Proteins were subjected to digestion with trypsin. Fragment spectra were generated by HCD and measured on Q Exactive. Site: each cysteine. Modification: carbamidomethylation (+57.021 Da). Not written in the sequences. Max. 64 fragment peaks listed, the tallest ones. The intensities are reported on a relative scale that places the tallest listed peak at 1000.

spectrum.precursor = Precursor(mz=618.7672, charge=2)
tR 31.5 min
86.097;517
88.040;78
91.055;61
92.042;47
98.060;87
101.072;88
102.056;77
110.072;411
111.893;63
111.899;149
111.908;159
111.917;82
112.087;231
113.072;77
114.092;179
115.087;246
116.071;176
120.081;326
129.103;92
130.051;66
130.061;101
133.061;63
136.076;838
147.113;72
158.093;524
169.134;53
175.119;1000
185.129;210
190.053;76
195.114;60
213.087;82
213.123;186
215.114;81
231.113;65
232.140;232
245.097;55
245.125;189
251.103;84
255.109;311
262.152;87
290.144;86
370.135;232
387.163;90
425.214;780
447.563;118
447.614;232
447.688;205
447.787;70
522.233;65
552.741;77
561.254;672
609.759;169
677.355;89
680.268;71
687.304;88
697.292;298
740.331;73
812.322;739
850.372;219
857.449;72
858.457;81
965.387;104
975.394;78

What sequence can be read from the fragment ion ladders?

Neutral mass 1235.520 Da (precursor m/z 618.7672, 2+).

y series, C-terminal end first, starting from the mass of water plus a proton (19.018):
y1 175.119: +156.101 = R
y2 262.152: +87.033 = S
y3 425.214: +163.062 = Y
y5 687.304: +262.090 = tentatively D + F, or M + M, order unknown
y6 850.372: +163.068 = Y
y7 965.387: +115.015 = D
Step from the final y ion to the whole peptide (MH+): 271.14 = tentatively D + R, order unknown

b series | from N-terminus | start H+ (1.007):
b(n) 387.163: +386.156 = an open gap
b(n) 697.292: +310.129 = tentatively F + Y, order unknown
b(n) 812.322: +115.030 = D
b(n) 975.394: +163.072 = Y
Last b -> MH+ - H2O (whole peptide): 243.12 = tentatively D + K, or R + S, order unknown

Joining the ladders at b 697.292 and y 687.304: 147.06 = F

These singly charged ions give only part of the sequence: {271.14}DYFDYSR.

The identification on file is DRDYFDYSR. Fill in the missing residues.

The gap of 271.14 is DR, calculated 271.128.
Total: 1235.521 Da calculated, 1235.520 Da from the precursor.

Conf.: 99%
What each peak is:
- y1, 175.119
- y2, 262.152
- y3, 425.214
- y5, 687.304
- y6, 850.372
- y7, 965.387
- y8^2+, 561.254
- b3, 387.163
- b5, 697.292
- b6, 812.322
- b7, 975.394
- y1-NH3, 158.093
- y2-NH3, 245.125
- y4-H2O, 522.233
- y8-NH3^2+, 552.741
- b2-NH3, 255.109
- b3-NH3, 370.135
- b5-NH3, 680.268
- a1, 88.040
- p-H2O^2+, 609.759
- internal YS, 251.103
- R-NH3 immonium, 112.087
- F immonium, 120.081
- Y immonium, 136.076